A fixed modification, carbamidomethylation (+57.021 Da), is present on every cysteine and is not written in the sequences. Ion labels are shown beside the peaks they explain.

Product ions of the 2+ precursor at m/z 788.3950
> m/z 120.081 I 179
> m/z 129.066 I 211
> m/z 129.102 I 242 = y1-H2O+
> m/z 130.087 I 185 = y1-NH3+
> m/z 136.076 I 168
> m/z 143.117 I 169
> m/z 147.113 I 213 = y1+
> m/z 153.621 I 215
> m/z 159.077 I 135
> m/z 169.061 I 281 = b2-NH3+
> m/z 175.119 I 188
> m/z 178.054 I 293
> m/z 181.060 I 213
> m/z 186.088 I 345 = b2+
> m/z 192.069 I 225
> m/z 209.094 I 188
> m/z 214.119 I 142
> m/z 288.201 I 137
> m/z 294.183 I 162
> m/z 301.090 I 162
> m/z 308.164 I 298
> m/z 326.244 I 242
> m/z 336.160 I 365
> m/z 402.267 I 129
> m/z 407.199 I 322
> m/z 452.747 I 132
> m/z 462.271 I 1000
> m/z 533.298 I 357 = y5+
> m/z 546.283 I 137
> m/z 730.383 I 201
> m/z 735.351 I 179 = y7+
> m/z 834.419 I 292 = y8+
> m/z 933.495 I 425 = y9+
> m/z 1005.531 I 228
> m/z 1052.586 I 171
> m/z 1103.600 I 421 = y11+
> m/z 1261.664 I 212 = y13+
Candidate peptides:
1. GQESAGIVVSDGSELK - secure
PTMs: none; Formula: C65H110N18O27; Calculated mass: 1574.7788 Da; Error: -2.1 ppm; Matched intensity: 34%; Backbone bonds with an ion: 8 of 15; Precursor neutral mass: 1574.775 Da

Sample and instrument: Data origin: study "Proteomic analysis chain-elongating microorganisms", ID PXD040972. Conditions of this sample: organism: Clostridium kluyveri-dominated enrichment culture; material: cell pellet; medium: mineral medium. The proteins were cleaved with trypsin. Recorded with HCD fragmentation (instrument: Q Exactive).